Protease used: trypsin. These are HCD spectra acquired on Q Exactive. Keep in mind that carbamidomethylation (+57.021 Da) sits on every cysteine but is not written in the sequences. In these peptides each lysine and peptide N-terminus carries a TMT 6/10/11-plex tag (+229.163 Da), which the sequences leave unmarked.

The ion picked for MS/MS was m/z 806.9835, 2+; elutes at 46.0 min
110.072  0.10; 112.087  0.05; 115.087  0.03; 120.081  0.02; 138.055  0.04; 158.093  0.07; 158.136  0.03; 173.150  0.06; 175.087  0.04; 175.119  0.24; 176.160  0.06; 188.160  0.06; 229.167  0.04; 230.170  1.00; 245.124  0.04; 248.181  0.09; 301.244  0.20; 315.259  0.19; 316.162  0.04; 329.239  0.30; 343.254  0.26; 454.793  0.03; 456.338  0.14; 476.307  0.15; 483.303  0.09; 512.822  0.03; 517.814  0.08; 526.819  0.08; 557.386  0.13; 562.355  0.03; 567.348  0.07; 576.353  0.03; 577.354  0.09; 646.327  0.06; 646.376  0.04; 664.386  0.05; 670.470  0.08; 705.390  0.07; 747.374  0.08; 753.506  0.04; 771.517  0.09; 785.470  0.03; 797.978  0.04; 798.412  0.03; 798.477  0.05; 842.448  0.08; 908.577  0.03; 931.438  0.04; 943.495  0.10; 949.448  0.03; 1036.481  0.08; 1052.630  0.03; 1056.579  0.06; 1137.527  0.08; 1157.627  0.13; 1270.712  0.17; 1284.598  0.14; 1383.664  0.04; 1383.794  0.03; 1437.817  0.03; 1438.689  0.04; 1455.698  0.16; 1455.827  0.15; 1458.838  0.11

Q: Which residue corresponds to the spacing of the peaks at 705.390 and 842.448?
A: Gap of 137.058 observed, consistent with residue mass 137.059 for histidine (H).

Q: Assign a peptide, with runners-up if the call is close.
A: ILTLTHGSVVSTR
How sure: 99%

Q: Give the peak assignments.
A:
mz,ion
175.119,y1
705.390,y7
842.448,y8
943.495,y9
1056.579,y10
1157.627,y11
1270.712,y12
343.254,b1
456.338,b2
557.386,b3
670.470,b4
771.517,b5
908.577,b6
454.793,b6²⁺
483.303,b7²⁺
1052.630,b8
526.819,b8²⁺
576.353,b9²⁺
158.093,y1-NH3
753.506,b5-H2O
517.814,b8-H2O²⁺
567.348,b9-H2O²⁺
315.259,a1
797.978,parent-H2O²⁺
798.477,parent-NH3²⁺
110.072,imm H
112.087,imm R-NH3
230.170,tag ion

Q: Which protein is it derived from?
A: Fatty acid-binding protein, heart (Fabp3, P11404), residues 115 to 127.

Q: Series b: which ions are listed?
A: b1, b2, b3, b4, b5, b6, b7, b8 and b9.

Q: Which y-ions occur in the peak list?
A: y1, y7, y8, y9, y10, y11 and y12.